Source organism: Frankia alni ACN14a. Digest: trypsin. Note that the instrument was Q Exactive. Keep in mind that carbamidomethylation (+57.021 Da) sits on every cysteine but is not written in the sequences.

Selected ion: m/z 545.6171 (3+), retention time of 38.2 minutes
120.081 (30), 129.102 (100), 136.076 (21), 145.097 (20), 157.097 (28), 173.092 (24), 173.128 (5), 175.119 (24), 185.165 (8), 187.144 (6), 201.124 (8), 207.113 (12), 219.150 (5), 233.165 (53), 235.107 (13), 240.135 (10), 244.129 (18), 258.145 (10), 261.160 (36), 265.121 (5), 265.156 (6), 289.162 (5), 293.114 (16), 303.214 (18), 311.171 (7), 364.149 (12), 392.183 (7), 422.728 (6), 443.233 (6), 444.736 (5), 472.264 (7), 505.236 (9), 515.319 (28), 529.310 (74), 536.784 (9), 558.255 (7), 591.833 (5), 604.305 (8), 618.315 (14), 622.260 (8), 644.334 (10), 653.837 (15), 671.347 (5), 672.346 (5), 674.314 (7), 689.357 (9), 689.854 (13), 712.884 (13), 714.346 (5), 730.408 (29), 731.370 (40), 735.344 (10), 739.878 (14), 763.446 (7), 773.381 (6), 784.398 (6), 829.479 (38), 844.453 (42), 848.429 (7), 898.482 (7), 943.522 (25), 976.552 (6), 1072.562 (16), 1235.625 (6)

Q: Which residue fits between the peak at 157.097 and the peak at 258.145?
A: The residue matching the gap of 101.048 is threonine (T), residue mass 101.048.

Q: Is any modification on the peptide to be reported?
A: No, nothing to report.

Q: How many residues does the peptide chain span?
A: Peptide length = 15 residues.

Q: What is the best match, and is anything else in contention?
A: GVTAAYEVLSDPEKR (99%)

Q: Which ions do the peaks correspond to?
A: 129.10 a_2 | 136.08 Y immonium | 145.10 internal TA-CO | 157.10 b_2 | 173.09 internal TA | 173.13 internal VT-CO | 175.12 y_1 | 201.12 internal VT | 207.11 internal AY-CO | 235.11 internal AY | 240.14 b_3-H2O | 244.13 internal TAA | 258.15 b_3 | 265.16 y_4²⁺ | 293.11 internal YE | 303.21 y_2 | 311.17 b_4-H2O | 364.15 internal AYE | 392.18 internal YEV | 422.73 y_7²⁺ | 472.26 y_8²⁺ | 529.31 y_4 | 536.78 y_9²⁺ | 618.32 y_10²⁺ | 644.33 y_5 | 653.84 y_11²⁺ | 674.31 b_7-H2O | 689.36 y_12²⁺ | 689.85 y_12²⁺ iso1 | 714.35 y_6-NH3 | 731.37 y_6 | 739.88 y_13²⁺ | 773.38 b_8-H2O | 844.45 y_7 | 943.52 y_8 | 1072.56 y_9 | 1235.63 y_10

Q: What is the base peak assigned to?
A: At m/z 129.102 the ion is a_2, which denotes the first 2 residues (GV), charge 1+, minus CO.